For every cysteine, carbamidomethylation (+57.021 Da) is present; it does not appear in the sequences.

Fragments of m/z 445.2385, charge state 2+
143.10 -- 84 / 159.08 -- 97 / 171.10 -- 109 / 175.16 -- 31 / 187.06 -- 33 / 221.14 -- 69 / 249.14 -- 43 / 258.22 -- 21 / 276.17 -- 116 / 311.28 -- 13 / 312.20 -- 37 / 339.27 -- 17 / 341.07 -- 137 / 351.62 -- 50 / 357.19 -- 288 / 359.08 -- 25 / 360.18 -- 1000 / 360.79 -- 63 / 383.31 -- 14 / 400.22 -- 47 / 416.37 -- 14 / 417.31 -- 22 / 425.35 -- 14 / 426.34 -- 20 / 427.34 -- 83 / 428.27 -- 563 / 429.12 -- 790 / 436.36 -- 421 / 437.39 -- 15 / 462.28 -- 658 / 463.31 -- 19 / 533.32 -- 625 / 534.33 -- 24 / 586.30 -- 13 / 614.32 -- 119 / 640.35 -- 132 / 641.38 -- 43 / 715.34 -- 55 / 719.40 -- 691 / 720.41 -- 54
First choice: GLWAWTR [0.99]
Mods: none
Bonds covered: 5 of 6
Measured neutral mass: 888.462 Da
Annotation:
y5²⁺ 360.18
y5 719.40
y3 462.28
y4 533.32
b4 428.27
prec-H2O²⁺ 436.36
b3 357.19
b5 614.32
y2 276.17
b2 171.10
immonium W 159.08
a2 143.10
b6 715.34
y5 isotope 720.41
a4 400.22
y1 175.16
y4 isotope 534.33
y3 isotope 463.31

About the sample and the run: Sample origin: Mycobacterium tuberculosis variant bovis BCG. Experimental condition: strain: BCG; material: membrane vesicles; extract: SDS-PAGE in-gel tryptic digest. The proteins were cleaved with trypsin. Data were collected on LTQ Orbitrap Velos Pro. Low-resolution MS/MS; allow 0.5 m/z on fragment masses.